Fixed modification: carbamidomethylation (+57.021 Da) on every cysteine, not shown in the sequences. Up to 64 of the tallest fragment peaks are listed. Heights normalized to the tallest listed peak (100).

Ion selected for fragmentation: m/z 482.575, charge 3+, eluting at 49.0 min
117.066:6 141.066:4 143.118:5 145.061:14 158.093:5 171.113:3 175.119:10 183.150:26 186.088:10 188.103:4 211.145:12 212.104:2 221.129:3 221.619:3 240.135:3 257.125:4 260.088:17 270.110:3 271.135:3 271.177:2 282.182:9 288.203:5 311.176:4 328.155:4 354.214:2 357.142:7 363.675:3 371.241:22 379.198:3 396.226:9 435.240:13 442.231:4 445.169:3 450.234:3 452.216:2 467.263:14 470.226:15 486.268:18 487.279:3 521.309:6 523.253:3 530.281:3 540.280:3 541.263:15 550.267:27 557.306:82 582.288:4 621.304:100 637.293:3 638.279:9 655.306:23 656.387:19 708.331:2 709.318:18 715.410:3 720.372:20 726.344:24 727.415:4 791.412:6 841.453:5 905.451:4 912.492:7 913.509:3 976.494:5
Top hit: SGDPIANAVADM(ox)LR
Posterior probability: 99%
PTMs: oxidation on M12
Chemical formula: C59H100N18O22S
Monoisotopic mass: 1444.6980 Da
Organism: Homo sapiens
Observed mass: 1444.703 Da
Explained peaks:
117.066 6 a2
141.066 4 ?
143.118 5 int AV-CO
145.061 14 b2
158.093 5 y1-NH3
171.113 3 int AV
175.119 10 y1
183.150 26 int PI-CO
186.088 10 int AN
188.103 4 ?
211.145 12 int PI
212.104 2 ?
221.129 3 ?
221.619 3 ?
240.135 3 ?
257.125 4 int ANA
260.088 17 b3
270.110 3 int GDP
271.135 3 ?
271.177 2 y2-NH3
282.182 9 int PIA
288.203 5 y2
311.176 4 ?
328.155 4 ?
354.214 2 ?
357.142 7 b4
363.675 3 ?
371.241 22 y3-CH4SO
379.198 3 ?
396.226 9 int PIAN
435.240 13 y3
442.231 4 a5
445.169 3 ?
450.234 3 ?
452.216 2 b5-H2O
467.263 14 int PIANA
470.226 15 b5
486.268 18 y4-CH4SO
487.279 3 ?
521.309 6 ?
523.253 3 b6-H2O
530.281 3 ?
540.280 3 ?
541.263 15 b6
550.267 27 y4
557.306 82 y5-CH4SO
582.288 4 ?
621.304 100 y5
637.293 3 b7-H2O
638.279 9 b7-NH3
655.306 23 b7
656.387 19 ?
708.331 2 b8-H2O
709.318 18 b8-NH3
715.410 3 ?
720.372 20 y6
726.344 24 b8
727.415 4 y7-CH4SO
791.412 6 y7
841.453 5 y8-CH4SO
905.451 4 y8
912.492 7 y9-CH4SO
913.509 3 ?
976.494 5 y9

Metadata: Taxon: Homo sapiens. Protein cleavage by trypsin. Tandem mass spectra were obtained by HCD.